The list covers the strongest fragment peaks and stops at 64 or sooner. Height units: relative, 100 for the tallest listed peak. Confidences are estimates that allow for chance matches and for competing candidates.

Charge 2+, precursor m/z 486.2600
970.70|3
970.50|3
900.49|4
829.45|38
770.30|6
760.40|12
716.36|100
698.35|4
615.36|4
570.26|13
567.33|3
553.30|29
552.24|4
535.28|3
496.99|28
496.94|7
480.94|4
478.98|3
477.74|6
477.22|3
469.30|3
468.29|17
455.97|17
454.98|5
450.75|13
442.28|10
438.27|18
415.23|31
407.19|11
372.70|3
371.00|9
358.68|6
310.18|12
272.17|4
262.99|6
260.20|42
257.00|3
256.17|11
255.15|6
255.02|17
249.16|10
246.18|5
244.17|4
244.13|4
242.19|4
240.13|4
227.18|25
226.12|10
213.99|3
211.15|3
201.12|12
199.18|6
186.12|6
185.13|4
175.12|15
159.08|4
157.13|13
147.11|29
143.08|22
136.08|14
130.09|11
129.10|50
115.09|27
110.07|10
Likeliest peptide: AAIYDKYK, 90%
Modifications: none | Calculated monoisotopic mass: 970.5124 Da | Precursor mass error: -7.1 ppm | Explained intensity: 57% | Protein match: Large ribosomal subunit protein bL28m (MRPL28, Q13084) | Residues: 185-192 | Observed mass: 970.505 Da | Order not fixed by the main ion series: none
Matched peaks: 147.11 y1, 310.18 y2, 438.27 y3, 553.30 y4, 716.36 y5, 358.68 y5(2+), 829.45 y6, 415.23 y6(2+), 900.49 y7, 450.75 y7(2+), 143.08 b2, 256.17 b3, 129.10 y1-H2O, 130.09 y1-NH3, 698.35 y5-H2O, 115.09 a2, 157.13 internal AI-CO, 185.13 internal AI, 244.13 internal DK, 407.19 internal YDK, 570.26 internal YDKY, 136.08 Y immonium

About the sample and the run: The sample comes from Homo sapiens. Digest: trypsin. Precursors were fragmented using HCD.